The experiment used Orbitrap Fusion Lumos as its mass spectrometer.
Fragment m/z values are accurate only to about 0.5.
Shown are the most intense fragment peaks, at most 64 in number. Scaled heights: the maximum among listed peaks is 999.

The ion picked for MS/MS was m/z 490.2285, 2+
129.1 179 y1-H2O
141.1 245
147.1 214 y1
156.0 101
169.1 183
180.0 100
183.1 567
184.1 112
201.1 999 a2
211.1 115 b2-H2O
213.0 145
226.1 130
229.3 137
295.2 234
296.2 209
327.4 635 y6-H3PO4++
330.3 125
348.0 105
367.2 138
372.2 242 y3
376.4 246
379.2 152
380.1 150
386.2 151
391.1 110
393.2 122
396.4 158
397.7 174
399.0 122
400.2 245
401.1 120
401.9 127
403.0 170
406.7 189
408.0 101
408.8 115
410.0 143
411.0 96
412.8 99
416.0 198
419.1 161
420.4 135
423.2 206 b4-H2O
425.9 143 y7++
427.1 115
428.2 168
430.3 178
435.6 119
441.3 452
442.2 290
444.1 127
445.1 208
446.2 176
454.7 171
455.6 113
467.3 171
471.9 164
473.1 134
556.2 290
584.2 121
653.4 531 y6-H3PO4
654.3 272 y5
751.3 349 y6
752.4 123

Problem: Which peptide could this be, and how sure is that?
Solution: EVPDS[Phospho]PKK (firm)

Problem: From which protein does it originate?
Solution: Abasic site processing protein HMCES (Hmces, Q8R1M0), residues 298 to 305.

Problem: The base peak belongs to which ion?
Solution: The peak at m/z 201.1 is a2: the first 2 residues (EV), charge 1+, minus CO.

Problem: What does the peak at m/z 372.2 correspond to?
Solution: m/z 372.2 is due to y3, that is, the last 3 residues (PKK), charge 1+.